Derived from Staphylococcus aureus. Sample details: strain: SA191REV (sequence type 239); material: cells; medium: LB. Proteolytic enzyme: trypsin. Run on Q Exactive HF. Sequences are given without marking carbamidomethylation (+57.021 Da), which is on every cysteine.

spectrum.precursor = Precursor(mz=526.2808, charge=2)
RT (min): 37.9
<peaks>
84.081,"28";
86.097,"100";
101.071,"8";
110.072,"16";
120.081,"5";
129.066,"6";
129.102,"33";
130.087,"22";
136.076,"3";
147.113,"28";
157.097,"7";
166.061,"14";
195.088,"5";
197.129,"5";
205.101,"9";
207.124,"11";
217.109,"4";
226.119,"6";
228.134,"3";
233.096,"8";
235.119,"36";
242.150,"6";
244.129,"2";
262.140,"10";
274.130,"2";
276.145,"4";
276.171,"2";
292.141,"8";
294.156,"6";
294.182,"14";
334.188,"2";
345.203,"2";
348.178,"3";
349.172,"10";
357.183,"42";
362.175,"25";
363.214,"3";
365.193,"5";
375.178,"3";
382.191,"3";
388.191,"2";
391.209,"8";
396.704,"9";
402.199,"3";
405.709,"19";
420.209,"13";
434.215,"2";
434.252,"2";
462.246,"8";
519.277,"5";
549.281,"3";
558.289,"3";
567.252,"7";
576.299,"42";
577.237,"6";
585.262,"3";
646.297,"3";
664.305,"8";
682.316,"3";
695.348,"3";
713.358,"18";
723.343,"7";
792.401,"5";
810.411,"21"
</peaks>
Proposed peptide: GALPHGVASDK (firm)
Modified residues: none | Elemental formula: C45H74N14O15 | Calculated monoisotopic mass: 1050.5458 Da | Backbone bonds with an ion: 9 of 10 | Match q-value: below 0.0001 | Precursor neutral mass: 1050.547 Da
Peak annotations: Imm-K-NH3 84.081; Imm-L/I 86.097; a2 101.071; Imm-H 110.072; b2 129.066; y1-H2O 129.102; y1-NH3 130.087; y1 147.113; internal GV 157.097; internal HG 195.088; internal PH-CO 207.124; internal GVA 228.134; internal PH 235.119; b3 242.150; y2-H2O 244.129; y2 262.140; internal PHG 292.141; internal HGV 294.156; y7-H2O++ 348.178; y3 349.172; y7++ 357.183; internal HGVA 365.193; internal PHGV 391.209; y8-H2O++ 396.704; y4-H2O 402.199; y8++ 405.709; y4 420.209; y9++ 462.246; y5 519.277; internal PHGVAS 549.281; y6-H2O 558.289; y6 576.299; y7-H2O 695.348; y7 713.358; y8-H2O 792.401; y8 810.411